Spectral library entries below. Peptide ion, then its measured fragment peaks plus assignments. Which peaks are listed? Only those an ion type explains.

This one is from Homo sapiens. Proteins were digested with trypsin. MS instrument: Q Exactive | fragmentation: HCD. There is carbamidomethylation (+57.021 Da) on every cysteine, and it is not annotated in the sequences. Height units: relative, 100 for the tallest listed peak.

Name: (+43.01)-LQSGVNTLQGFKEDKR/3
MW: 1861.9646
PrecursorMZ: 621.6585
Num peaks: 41
120.08 23 Imm-F
129.10 92 a1
157.10 35 b1
175.12 35 y1
188.10 6 internal-QS-CO
198.09 10 internal-QS-H2O
216.10 16 internal-QS
242.15 29 internal-LQ
268.13 6 b2-NH3
285.16 23 b2
286.19 4 y2-NH3
303.21 74 y2
329.18 5 y5-H2O(2+)
354.18 5 b3-H2O
355.16 5 b3-NH3
372.18 7 b3
411.20 4 b4-H2O
418.24 4 y3
547.28 7 y4
560.81 4 y9(2+)
569.63 16 y15(3+)
611.33 5 y10(2+)
611.83 6 y10(2+) isotope
615.66 10 precursor-H2O(3+)
659.84 6 y11-NH3(2+)
668.35 26 y11(2+)
675.37 7 y5
717.89 12 y12(2+)
746.40 34 y13(2+)
780.91 5 y14-H2O(2+)
789.91 100 y14(2+)
836.43 5 b15-NH3(2+)
844.94 4 b15(2+)
845.43 20 y15-NH3(2+)
853.94 26 y15(2+)
879.47 28 y7
990.51 8 y8-NH3
1007.52 21 y8
1120.61 9 y9
1221.65 5 y10
1335.69 4 y11
Match confidence: 0.85